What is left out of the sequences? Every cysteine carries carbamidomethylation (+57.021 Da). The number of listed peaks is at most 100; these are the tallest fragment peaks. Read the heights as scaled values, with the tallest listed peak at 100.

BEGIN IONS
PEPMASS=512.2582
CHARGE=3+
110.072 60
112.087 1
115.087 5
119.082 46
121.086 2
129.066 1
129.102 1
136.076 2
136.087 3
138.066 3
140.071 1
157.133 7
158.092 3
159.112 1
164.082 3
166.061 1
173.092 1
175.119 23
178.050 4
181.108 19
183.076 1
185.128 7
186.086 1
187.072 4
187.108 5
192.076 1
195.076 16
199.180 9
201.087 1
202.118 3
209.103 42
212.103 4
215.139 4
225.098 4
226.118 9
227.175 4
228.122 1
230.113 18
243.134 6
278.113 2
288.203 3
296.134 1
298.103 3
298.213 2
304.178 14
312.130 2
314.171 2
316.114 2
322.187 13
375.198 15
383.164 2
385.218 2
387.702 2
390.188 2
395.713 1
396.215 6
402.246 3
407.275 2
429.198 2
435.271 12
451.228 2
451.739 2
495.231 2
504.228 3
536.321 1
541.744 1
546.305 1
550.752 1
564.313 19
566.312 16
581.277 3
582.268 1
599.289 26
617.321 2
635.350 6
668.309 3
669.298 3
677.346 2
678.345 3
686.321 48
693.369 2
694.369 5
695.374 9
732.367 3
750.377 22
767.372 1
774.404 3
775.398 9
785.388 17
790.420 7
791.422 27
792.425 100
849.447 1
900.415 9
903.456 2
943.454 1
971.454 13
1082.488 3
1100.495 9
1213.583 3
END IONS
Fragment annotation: immonium H = 110.072, y6 = 686.321, b2 = 209.103, y5 = 599.289, y1 = 175.119, b7 = 750.377, a2 = 181.108, b5 = 564.313, y7 = 785.388, y3 = 375.198, b3-18 = 304.178, b3 = 322.187, y9 = 971.454, b4 = 435.271, y8 = 900.415, internal-LL-28 = 199.180, y10 = 1100.495, internal-AL = 185.128, internal-AL-28 = 157.133, b6 = 635.350, internal-LE = 243.134, internal-VS = 187.108, internal-LL = 227.175, internal-LE-28 = 215.139, internal-SH = 225.098, internal-AD = 187.072, b7-18 = 732.367, y1-17 = 158.092, y11 = 1213.583, internal-EAD-18 = 298.103, y6-18 = 668.309, y5-18 = 581.277, y10-18 = 1082.488, y6-17 = 669.298, internal-EAD = 316.114, internal-SSH = 312.130, internal-LEAD = 429.198, a4 = 407.275, y4-17 = 495.231, internal-LEA = 314.171, internal-ALL = 298.213, immonium R-17 = 112.087, internal-EA-18 = 183.076, y7-18 = 767.372, internal-SHA = 296.134, y5-17 = 582.268, internal-EA-28 = 173.092, b8 = 849.447, b5-18 = 546.305, y10^2 = 550.752, internal-VS-28 = 159.112, internal-EA = 201.087, a5 = 536.321, y10-18^2 = 541.744
Candidate sequences:
- HALLEADVSSHAER: confident
PTMs: none
Monoisotopic mass: 1533.7536 Da
Precursor mass error: -0.5 ppm
Matched intensity: 58%
Bond coverage: 10 of 13
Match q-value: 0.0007
Observed mass: 1533.753 Da
Stretches of unproven order: H1-A2, S10-H11, A12-E13

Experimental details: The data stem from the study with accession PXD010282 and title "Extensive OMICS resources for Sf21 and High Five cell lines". The study's record names Spodoptera frugiperda and Trichoplusia ni. Recorded for this sample: strain: Sf21; material: cells; extract: tryptic peptides, high pH reversed-phase prefractionated; method: MaxQuant Andromeda peak list, HCD FTMS. Protease used: trypsin. The software merged each recognised isotope cluster into one peak at charge 1.